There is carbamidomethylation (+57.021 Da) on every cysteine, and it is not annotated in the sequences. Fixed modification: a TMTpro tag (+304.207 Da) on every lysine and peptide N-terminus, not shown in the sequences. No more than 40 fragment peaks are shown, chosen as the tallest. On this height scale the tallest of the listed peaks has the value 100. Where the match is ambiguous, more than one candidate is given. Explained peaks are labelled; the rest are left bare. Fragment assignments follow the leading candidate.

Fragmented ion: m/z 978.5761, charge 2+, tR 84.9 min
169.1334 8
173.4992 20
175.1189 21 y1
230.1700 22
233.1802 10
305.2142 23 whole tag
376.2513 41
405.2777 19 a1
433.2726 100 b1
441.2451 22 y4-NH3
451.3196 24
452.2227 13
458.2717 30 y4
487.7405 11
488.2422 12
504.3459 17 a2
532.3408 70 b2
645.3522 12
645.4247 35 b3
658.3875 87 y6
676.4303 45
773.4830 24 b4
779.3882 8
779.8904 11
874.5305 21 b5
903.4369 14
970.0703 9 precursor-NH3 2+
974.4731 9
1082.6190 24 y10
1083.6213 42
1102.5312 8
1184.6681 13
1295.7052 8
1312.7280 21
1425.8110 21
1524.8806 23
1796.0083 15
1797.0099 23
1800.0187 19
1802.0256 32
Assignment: QVIQTPLVDSLPVSR (99%)
Formula: C81[13C]7H151N21[15N]2O26; Theoretical neutral mass: 1955.1376 Da; Matched intensity: 51%; Backbone bonds with an ion: 8 of 14; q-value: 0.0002; Protein's organism: Rattus norvegicus; Neutral mass: 1955.138 Da; Residues whose order the peaks leave open: P6-D9, S10-L11, P12-S14

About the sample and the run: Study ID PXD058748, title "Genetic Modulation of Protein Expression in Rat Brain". Organism: Rattus norvegicus. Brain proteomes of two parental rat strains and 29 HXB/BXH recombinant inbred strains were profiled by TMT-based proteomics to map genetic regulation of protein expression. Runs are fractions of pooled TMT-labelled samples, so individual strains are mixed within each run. enzyme=trypsin. Instrument used: Orbitrap Fusion. Fragmentation used: HCD.